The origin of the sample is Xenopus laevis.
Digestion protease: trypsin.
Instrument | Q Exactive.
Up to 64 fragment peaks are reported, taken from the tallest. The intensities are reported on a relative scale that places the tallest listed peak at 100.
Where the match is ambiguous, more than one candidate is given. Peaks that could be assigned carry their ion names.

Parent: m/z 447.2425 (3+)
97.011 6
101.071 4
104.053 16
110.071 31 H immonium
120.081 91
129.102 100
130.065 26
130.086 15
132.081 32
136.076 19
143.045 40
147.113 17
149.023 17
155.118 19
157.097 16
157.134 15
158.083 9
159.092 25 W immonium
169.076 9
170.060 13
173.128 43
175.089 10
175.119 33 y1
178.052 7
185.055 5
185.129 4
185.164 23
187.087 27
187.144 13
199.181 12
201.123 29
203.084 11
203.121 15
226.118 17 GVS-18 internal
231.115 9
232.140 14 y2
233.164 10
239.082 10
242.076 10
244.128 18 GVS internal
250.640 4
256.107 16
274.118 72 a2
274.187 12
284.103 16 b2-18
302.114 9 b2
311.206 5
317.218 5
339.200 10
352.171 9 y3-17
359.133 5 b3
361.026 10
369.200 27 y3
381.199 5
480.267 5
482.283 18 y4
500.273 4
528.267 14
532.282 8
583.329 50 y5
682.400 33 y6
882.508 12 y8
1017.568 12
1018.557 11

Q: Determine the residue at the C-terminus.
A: R = arginine.

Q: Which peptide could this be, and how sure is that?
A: DWGVSLVTLHGR, firm, 99%

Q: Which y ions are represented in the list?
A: y1, y2, y3, y4, y5, y6 and y8.